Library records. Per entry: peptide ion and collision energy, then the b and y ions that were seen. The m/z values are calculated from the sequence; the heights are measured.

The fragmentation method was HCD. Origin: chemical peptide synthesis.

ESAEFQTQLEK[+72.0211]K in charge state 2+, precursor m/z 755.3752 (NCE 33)
818.462 -> 100 = y6
347.229 -> 90 = y2
1093.589 -> 74 = y8
946.520 -> 51 = y7
589.356 -> 41 = y4
476.271 -> 38 = y3
147.113 -> 31 = y1
1222.631 -> 26 = y9
288.119 -> 24 = b3
717.414 -> 23 = y5
217.082 -> 14 = b2
417.162 -> 14 = b4
1293.668 -> 12 = y10

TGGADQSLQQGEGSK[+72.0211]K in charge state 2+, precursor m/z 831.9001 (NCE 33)
677.346 -> 100 = y6
1133.580 -> 82 = y10
491.282 -> 66 = y4
216.098 -> 65 = b3
1046.548 -> 50 = y9
933.464 -> 46 = y8
805.405 -> 45 = y7
347.229 -> 39 = y2
402.162 -> 37 = b5
1376.665 -> 26 = y12
1261.638 -> 24 = y11
287.135 -> 20 = b4
159.076 -> 20 = b2
620.325 -> 19 = y5
147.113 -> 16 = y1
434.261 -> 15 = y3
530.221 -> 8 = b6
858.395 -> 7 = b9
730.337 -> 6 = b8
986.454 -> 5 = b10
1504.724 -> 5 = y14
617.253 -> 5 = b7

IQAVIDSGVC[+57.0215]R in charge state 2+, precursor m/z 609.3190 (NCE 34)
976.488 -> 100 = y9
806.383 -> 51 = y7
578.271 -> 45 = y5
242.150 -> 42 = b2
313.187 -> 37 = b3
905.451 -> 36 = y8
693.298 -> 35 = y6
175.119 -> 9 = y1
412.255 -> 6 = b4
491.239 -> 6 = y4
1104.547 -> 5 = y10
335.150 -> 3 = y2
727.398 -> 1 = b7
434.218 -> 1 = y3
403.695 -> 1 = y7 2+

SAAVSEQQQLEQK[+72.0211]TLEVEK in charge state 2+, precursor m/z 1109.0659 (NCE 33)
230.114 -> 100 = b3
718.398 -> 37 = y6
1175.615 -> 34 = y9
329.182 -> 30 = b4
159.076 -> 30 = b2
375.224 -> 29 = y3
504.266 -> 28 = y4
1288.699 -> 28 = y10
617.350 -> 25 = y5
276.155 -> 21 = y2
918.514 -> 21 = y7
1046.573 -> 17 = y8
1416.758 -> 15 = y11
147.113 -> 13 = y1
416.214 -> 12 = b5
801.374 -> 10 = b8

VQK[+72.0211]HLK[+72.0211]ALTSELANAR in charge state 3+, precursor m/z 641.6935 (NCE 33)
760.395 -> 100 = y7
861.442 -> 97 = y8
544.320 -> 68 = y5
431.236 -> 58 = y4
949.547 -> 53 = b7
673.363 -> 43 = y6
878.509 -> 28 = b6
475.277 -> 26 = b7 2+
439.758 -> 23 = b6 2+
1045.564 -> 21 = y10
974.527 -> 19 = y9
678.393 -> 19 = b5
1062.631 -> 18 = b8
175.119 -> 17 = y1
360.199 -> 16 = y3
565.309 -> 15 = b4
228.134 -> 11 = b2
246.156 -> 10 = y2
582.343 -> 9 = b9 2+
848.473 -> 9 = y14 2+
748.415 -> 7 = y13 2+
428.250 -> 7 = b3
1245.680 -> 7 = y11
531.819 -> 5 = b8 2+
1358.764 -> 4 = y12
1163.678 -> 4 = b9
839.462 -> 3 = b14 2+
1379.753 -> 3 = b11
912.502 -> 2 = y15 2+

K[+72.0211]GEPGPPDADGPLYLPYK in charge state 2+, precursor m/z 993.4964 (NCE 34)
407.229 -> 100 = y3
258.145 -> 75 = b2
387.187 -> 68 = b3
147.113 -> 38 = y1
735.367 -> 31 = b7
520.313 -> 26 = y4
310.176 -> 24 = y2
950.535 -> 20 = y8
723.369 -> 20 = y13 2+
1348.678 -> 12 = y12

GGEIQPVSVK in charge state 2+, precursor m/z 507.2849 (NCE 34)
529.334 -> 100 = y5
244.093 -> 58 = b3
333.213 -> 27 = y3
115.050 -> 23 = b2
770.477 -> 21 = y7
657.393 -> 17 = y6
147.113 -> 12 = y1
357.177 -> 9 = b4
246.181 -> 5 = y2
432.282 -> 5 = y4
485.235 -> 2 = b5
899.520 -> 2 = y8
265.171 -> 1 = y5 2+
329.200 -> 1 = y6 2+
385.742 -> 1 = y7 2+

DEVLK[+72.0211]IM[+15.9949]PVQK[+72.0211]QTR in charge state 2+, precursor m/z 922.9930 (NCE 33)
928.521 -> 100 = y7
344.145 -> 45 = b3
1075.556 -> 42 = y8
245.077 -> 40 = b2
1188.641 -> 29 = y9
457.229 -> 16 = b4
657.345 -> 14 = b5
732.400 -> 13 = y5
1388.757 -> 11 = y10
175.119 -> 9 = y1
604.341 -> 9 = y4
404.225 -> 5 = y3
770.429 -> 3 = b6
276.167 -> 3 = y2
1501.841 -> 3 = y11
831.468 -> 3 = y6
464.764 -> 2 = y7 2+
538.282 -> 1 = y8 2+
557.297 -> 1 = b9 2+
917.465 -> 1 = b7

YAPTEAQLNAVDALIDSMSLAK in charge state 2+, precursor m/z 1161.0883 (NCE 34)
1163.598 -> 100 = y11
1447.746 -> 94 = y14
636.339 -> 89 = y6
751.365 -> 82 = y7
1262.666 -> 77 = y12
1048.571 -> 65 = y10
1560.830 -> 63 = y15
1333.703 -> 60 = y13
864.450 -> 59 = y8
418.266 -> 49 = y4
977.534 -> 37 = y9
218.150 -> 29 = y2
549.307 -> 25 = y5
331.234 -> 24 = y3
1759.926 -> 23 = y17
1688.889 -> 18 = y16
147.113 -> 18 = y1
562.251 -> 16 = b5
235.108 -> 15 = b2
633.288 -> 15 = b6
761.346 -> 14 = b7
874.430 -> 13 = b8
332.160 -> 11 = b3
1044.038 -> 10 = y20 2+
1059.510 -> 8 = b10
433.208 -> 7 = b4
988.473 -> 5 = b9
1888.969 -> 4 = y18
1158.579 -> 4 = b11
1344.643 -> 3 = b13
1457.727 -> 3 = b14
995.512 -> 3 = y19 2+
880.467 -> 3 = y17 2+